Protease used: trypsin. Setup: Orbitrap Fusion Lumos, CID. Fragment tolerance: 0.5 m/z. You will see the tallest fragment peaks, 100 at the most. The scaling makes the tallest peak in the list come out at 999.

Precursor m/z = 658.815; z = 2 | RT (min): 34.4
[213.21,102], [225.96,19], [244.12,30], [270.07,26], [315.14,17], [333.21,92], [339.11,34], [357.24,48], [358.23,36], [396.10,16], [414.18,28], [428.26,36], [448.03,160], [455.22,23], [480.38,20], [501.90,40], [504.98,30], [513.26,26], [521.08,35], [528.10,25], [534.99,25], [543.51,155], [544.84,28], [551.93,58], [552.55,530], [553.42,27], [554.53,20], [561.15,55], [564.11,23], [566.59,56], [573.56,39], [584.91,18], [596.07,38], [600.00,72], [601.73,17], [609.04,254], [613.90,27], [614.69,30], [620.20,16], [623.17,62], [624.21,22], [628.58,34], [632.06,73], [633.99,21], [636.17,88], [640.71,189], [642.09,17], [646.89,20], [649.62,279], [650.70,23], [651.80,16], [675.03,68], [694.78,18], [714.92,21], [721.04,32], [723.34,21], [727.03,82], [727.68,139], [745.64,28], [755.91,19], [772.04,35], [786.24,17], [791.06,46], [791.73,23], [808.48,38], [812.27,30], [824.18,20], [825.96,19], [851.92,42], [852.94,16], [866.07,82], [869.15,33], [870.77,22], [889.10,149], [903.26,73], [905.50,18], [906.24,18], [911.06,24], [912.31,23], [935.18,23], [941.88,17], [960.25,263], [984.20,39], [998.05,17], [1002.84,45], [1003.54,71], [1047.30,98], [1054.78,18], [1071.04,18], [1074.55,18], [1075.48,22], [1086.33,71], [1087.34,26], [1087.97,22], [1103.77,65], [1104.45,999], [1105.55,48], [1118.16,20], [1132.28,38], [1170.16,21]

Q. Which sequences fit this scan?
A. VIGSGC(nem)NLDSAR
Posterior probability: 99%
Other contenders: nothing close

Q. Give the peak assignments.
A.
213.21	b2
270.07	b3
333.21	y3
339.11	b4-H2O
357.24	b4
414.18	b5
448.03	y4
543.51	y10-H2O 2+
552.55	y10 2+
561.15	y5
609.04	y11 2+
649.62	prec-H2O 2+
869.15	b8
903.26	y7
960.25	y8
984.20	b9
1047.30	y9
1086.33	y10-H2O
1104.45	y10
1105.55	y10 iso1

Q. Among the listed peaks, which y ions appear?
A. y3, y4, y5, y7, y8, y9, y10 and y11.